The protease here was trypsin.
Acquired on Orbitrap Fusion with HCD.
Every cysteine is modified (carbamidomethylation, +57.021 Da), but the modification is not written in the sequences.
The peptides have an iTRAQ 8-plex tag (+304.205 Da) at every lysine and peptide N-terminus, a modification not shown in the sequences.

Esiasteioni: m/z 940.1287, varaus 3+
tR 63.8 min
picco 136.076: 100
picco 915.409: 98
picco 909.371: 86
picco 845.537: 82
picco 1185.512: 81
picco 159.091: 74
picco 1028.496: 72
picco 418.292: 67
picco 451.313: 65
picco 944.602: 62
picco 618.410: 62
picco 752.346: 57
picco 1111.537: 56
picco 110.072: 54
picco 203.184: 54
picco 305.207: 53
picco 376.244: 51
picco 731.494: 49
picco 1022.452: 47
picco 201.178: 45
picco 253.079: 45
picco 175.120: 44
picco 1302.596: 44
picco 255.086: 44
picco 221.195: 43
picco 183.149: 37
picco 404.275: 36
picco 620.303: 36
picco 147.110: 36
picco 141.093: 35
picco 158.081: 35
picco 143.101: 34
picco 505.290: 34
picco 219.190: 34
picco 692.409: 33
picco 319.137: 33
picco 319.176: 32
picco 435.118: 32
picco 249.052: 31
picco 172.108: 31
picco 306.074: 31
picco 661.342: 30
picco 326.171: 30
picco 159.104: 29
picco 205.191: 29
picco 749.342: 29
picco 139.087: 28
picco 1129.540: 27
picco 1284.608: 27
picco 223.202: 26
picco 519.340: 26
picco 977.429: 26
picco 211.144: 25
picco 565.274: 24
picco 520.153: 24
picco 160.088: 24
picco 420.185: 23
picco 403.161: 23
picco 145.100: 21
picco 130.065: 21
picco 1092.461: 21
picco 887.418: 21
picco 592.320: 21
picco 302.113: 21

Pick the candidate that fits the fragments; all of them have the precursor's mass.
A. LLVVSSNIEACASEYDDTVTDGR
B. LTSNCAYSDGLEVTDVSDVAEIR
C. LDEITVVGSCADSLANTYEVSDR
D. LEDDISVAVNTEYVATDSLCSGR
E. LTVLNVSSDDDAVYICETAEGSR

(E)
Match counts for b and y ions: 2 for A, 3 for B, 3 for C, 4 for D and 15 for E.

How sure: confident, 99%
Marked peaks:
136.08: immonium Y
909.37: y8
845.54: b5
1185.51: y10
418.29: b1
944.60: b6
618.41: b3
731.49: b4
1022.45: y9
175.12: y1
620.30: y6
319.18: y3
749.34: y7
1284.61: y11
519.34: b2
160.09: y3^2
403.16: ICE internal
1092.46: y20-NH3^2